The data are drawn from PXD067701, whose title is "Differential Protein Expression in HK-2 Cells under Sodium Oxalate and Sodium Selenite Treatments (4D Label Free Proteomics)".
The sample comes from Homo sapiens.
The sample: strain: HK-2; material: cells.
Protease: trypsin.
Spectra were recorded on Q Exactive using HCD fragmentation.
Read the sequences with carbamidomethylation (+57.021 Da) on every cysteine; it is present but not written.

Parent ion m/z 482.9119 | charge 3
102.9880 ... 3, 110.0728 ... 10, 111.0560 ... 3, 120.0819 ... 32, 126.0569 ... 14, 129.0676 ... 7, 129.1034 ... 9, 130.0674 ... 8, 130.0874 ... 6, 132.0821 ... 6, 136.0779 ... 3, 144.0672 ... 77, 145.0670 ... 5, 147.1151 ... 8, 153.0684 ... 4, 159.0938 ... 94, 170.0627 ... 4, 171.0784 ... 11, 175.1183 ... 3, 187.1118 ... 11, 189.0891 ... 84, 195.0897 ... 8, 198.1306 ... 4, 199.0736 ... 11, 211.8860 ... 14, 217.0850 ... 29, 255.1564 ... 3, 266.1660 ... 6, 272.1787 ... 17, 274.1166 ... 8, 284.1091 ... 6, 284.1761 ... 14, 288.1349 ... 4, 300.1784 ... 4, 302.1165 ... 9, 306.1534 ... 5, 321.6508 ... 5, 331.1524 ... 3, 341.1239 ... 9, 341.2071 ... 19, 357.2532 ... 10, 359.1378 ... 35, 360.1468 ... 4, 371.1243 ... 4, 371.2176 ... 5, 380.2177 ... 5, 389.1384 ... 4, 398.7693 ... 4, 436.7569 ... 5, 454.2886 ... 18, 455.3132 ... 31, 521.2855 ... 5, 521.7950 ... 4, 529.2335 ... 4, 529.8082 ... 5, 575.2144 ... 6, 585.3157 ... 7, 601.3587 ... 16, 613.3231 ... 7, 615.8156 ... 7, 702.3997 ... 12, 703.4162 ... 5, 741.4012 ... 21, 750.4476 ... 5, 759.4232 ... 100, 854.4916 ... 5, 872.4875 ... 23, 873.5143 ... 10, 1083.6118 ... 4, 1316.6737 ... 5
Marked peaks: 147.1151 y1; 284.1761 y2; 454.2886 y4; 601.3587 y5; 702.3997 y6; 759.4232 y7; 380.2177 y7++; 872.4875 y8; 436.7569 y8++; 529.8082 y9++; 615.8156 y11++; 217.0850 b2; 389.1384 b4; 575.2144 b5; 129.1034 y1-H2O; 130.0874 y1-NH3; 266.1660 y2-H2O; 741.4012 y7-H2O; 854.4916 y8-H2O; 521.2855 y9-NH3++; 199.0736 b2-H2O; 371.1243 b4-H2O; 189.0891 a2; 195.0897 internal GH; 302.1165 internal DW; 359.1378 internal GDW; 110.0728 immonium H; 120.0819 immonium F; 159.0938 immonium W
Peptide candidates:
1) DTGDWIGTFLGHK 0.99
Chemical formula: C66H95N17O20
Monoisotopic mass: 1445.6939 Da
Error: +13.8 ppm
Explained intensity: 62%
Backbone bonds with an ion: 9 of 12
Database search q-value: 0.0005
From protein: Serine-threonine kinase receptor-associated protein (STRAP, Q9Y3F4)
Protein positions: 47-59